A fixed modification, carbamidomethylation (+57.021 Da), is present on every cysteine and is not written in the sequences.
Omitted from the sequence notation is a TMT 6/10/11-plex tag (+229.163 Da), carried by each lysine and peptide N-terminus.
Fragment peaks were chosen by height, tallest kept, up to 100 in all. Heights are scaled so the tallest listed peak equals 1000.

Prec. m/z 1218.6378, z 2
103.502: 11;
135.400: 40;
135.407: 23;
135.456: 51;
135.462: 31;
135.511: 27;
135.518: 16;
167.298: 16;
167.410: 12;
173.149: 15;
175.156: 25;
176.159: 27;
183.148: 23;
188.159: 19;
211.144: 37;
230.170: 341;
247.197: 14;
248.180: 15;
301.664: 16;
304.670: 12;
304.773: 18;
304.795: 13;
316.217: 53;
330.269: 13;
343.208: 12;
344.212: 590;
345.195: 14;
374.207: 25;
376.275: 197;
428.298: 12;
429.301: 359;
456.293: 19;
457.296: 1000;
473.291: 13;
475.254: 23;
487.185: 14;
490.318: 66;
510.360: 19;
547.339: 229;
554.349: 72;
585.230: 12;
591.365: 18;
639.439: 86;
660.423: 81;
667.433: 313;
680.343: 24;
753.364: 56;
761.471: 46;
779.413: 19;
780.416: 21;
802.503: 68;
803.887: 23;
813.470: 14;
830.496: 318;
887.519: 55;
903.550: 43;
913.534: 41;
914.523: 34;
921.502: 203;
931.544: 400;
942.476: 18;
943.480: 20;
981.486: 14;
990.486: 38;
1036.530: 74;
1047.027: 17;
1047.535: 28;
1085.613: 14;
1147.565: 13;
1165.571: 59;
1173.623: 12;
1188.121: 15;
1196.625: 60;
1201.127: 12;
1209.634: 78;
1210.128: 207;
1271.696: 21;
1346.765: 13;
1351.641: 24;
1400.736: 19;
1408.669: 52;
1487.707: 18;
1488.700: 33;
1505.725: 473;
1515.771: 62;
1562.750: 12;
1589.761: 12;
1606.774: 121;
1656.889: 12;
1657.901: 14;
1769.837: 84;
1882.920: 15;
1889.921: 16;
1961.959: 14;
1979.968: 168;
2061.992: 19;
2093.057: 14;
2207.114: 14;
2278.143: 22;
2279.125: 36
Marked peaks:
  376.28 y1
  490.32 y2
  547.34 y3
  660.42 y4
  761.47 y5
  921.50 y6
  1036.53 y7
  1165.57 y8
  1351.64 y9
  1408.67 y10
  1505.73 y11
  753.36 y11²⁺
  1606.77 y12
  803.89 y12²⁺
  1769.84 y13
  1882.92 y14
  1979.97 y15
  990.49 y15²⁺
  2093.06 y16
  1047.03 y16²⁺
  344.21 b1
  457.30 b2
  554.35 b3
  667.43 b4
  830.50 b5
  931.54 b6
  1085.61 b8
  1271.70 b9
  1400.74 b10
  1515.77 b11
  1889.92 b14
  473.29 y2-NH3
  1147.57 y8-H2O
  1487.71 y11-H2O
  1488.70 y11-NH3
  1961.96 y15-H2O
  981.49 y15-H2O²⁺
  813.47 b5-NH3
  913.53 b6-H2O
  914.52 b6-NH3
  316.22 a1
  429.30 a2
  639.44 a4
  802.50 a5
  903.55 a6
  1209.63 prec-H2O²⁺
  1210.13 prec-NH3²⁺
  183.15 LP-CO internal
  211.14 LP internal
  374.21 PIY internal
  475.25 PIYT internal
  585.23 PGWED internal
  230.17 intact tag
  1047.54 y16²⁺+i
Match: NLPIYTPGWEDCTLGNK [0.99]
PTMs: only the fixed ones
Formula: C104[13C]8H172N24[15N]2O32S
Theoretical neutral mass: 2435.2561 Da
Explained intensity: 87%
Bond coverage: 16 of 16
From protein: Deoxyhypusine synthase (DQK91_21460, A0A6P1ZAN3)
Species: Oceanidesulfovibrio marinus
Order taken from the database: none

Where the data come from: The biological source of the sample is Oceanidesulfovibrio marinus. The sample: run type: fraction series; strain: CS1; material: cells. Cleaved with trypsin. Instrument: Q Exactive Plus; fragmentation: HCD.